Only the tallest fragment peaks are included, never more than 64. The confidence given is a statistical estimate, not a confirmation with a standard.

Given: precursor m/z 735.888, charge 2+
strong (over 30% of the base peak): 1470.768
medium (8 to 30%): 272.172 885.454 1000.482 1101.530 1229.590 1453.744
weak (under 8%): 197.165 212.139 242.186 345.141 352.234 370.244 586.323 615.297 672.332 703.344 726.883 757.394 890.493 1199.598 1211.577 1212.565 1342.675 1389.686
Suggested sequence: KIQTDQGNTNVPR - 99%
Modifications: none; Calculated monoisotopic mass: 1469.7587 Da; Share of listed intensity explained: 86%; Bond coverage: 7 of 12; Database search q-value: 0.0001; Residues the ladder does not order: G7-V11, P12-R13
Ion assignments: 242.19 (b2), 272.17 (y2), 345.14 (internal QTD), 352.23 (b3-18), 370.24 (b3), 586.32 (b5), 615.30 (y11^2+), 726.88 (parent-18^2+), 757.39 (y7), 1000.48 (y9), 1101.53 (y10), 1199.60 (b11), 1211.58 (y11-18), 1212.57 (y11-17), 1229.59 (y11), 1342.68 (y12), 1470.77 (parent)

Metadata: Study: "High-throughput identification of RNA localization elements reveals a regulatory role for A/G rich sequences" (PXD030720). The sample was obtained from Mus musculus. The sample: material: RNA pull-down eluate from differentiated neuronal cell lysate; extract: desthiobiotinylated RNA affinity purification. Proteins were cut into peptides with trypsin. The mass spectrometer used for acquisition was Q Exactive HF. Processing: isotope clusters collapsed and converted to charge 1; other peaks left as measured.